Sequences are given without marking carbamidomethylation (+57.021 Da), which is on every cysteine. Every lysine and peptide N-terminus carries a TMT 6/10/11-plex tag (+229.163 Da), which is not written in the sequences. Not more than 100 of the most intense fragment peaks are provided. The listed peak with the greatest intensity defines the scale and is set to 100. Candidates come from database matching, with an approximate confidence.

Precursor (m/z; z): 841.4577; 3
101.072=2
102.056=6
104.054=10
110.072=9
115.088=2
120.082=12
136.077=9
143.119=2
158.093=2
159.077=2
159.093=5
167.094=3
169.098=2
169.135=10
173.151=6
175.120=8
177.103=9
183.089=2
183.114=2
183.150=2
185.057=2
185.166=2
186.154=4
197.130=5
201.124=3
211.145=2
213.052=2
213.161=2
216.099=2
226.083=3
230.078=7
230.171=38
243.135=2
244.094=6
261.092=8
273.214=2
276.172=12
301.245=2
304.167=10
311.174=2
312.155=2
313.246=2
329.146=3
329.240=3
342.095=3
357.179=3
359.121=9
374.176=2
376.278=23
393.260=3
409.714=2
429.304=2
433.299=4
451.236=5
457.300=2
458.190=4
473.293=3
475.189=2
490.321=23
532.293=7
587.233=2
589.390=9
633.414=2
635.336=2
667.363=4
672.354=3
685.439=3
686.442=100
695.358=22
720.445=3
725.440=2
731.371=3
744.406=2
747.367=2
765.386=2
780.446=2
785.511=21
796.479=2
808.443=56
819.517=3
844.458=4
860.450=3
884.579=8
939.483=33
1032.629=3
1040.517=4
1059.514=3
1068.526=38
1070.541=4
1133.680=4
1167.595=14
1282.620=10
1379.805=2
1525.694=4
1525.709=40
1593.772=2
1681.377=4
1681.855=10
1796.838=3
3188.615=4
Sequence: SNTYLMEVDNELVVPVNK
Certainty: firm, 99%
Lower-ranked matches: none
Calculated monoisotopic mass: 2521.3504 Da | Precursor error: +0.4 ppm | Backbone bonds with an ion: 14 of 17 | Source protein: Cytochrome c oxidase subunit 2 (ctaC, Q0KES8) | Location: 174-191 | Residues the ladder does not order: S1-T3, N10-E11
Peak annotations:
* 102.056 = imm. E
* 104.054 = imm. M
* 136.077 = imm. Y
* 169.135 = int. VP-CO
* 185.166 = int. LV-CO
* 197.130 = int. VP
* 213.161 = int. LV
* 216.099 = int. NT
* 226.083 = int. NE-H2O
* 230.078 = int. DN
* 230.171 = whole tag
* 243.135 = int. EL
* 244.094 = int. NE
* 261.092 = int. ME
* 311.174 = int. PVN
* 329.146 = int. VDN
* 357.179 = int. NEL
* 359.121 = int. DNE
* 374.176 = int. LME
* 376.278 = y1
* 393.260 = y5^2+
* 458.190 = int. EVDN
* 473.293 = y2-NH3
* 475.189 = int. MEVD
* 490.321 = y2
* 532.293 = b3
* 589.390 = y3
* 667.363 = a4
* 686.442 = y4
* 695.358 = b4
* 780.446 = a5
* 785.511 = y5
* 808.443 = b5
* 884.579 = y6
* 939.483 = b6
* 1068.526 = b7
* 1167.595 = b8
* 1282.620 = b9
* 1525.709 = b11

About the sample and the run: The sample comes from Cupriavidus necator H16. Conditions of this sample: strain: H16; material: cells. The digestion used trypsin. MS used: Q Exactive. Processing: isotope clusters collapsed and converted to charge 1; other peaks left as measured.